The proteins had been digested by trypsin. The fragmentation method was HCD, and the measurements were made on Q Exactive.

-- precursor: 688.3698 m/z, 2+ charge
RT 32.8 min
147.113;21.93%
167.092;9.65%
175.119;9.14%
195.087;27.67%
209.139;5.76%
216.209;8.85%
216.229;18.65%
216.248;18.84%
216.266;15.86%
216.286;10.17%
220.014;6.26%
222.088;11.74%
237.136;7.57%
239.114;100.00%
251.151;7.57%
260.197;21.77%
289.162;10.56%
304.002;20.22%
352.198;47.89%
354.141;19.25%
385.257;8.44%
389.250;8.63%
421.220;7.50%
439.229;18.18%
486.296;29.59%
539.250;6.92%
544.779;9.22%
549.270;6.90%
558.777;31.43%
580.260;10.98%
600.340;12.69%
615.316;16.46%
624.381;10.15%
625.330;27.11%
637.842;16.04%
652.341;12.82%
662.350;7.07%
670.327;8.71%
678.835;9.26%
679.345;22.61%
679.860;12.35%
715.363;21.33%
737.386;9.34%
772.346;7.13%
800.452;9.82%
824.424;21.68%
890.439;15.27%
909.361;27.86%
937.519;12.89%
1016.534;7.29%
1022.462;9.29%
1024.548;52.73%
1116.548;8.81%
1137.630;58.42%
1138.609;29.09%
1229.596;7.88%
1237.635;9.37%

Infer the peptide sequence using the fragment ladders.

The neutral mass is 1374.725 Da for the 2+ precursor at m/z 688.3698.

Starting from water plus a proton (19.018), the y series reads from the C-terminus:
y1 147.113: +128.095 = K
y2 260.197: +113.084 = L/I
y4 486.296: +226.099 = tentatively E + P, order unknown
y5 600.340: +114.044 = N
y6 737.386: +137.046 = H
y7 824.424: +87.038 = S
y8 937.519: +113.095 = L/I
y9 1024.548: +87.029 = S
y10 1137.630: +113.082 = L/I
Step from the final y ion to the whole peptide (MH+): 238.10 = tentatively H + T, order unknown

b ladder (N-terminus first), start = proton (1.007):
b2 239.114: +238.107 = tentatively H + T, order unknown
b3 352.198: +113.084 = L/I
b4 439.229: +87.031 = S
b? 890.439: +451.210 = a stretch of undetermined residues
b? 1116.548: +226.109 = tentatively E + P, order unknown
(MH+ - H2O) less the final b ion: 241.17 = tentatively K + L/I, order unknown

Partial sequence: [238.107 Da]LSLSHN[226.109 Da]LK. Any L could be I.

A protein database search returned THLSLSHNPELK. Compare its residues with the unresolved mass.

Gap 238.107 -> TH (238.107)
Gap 226.109 -> PE (226.095)
The peptide's calculated mass is 1374.726 Da.

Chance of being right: 99%
Annotated peaks:
- 147.113: y1
- 260.197: y2
- 486.296: y4
- 600.340: y5
- 737.386: y6
- 824.424: y7
- 937.519: y8
- 1024.548: y9
- 1137.630: y10
- 637.842: y11++
- 239.114: b2
- 352.198: b3
- 439.229: b4
- 890.439: b8
- 1116.548: b10
- 558.777: b10++
- 615.316: b11++
- 421.220: b4-H2O
- 679.860: precursor-NH3++
- 251.151: internal HL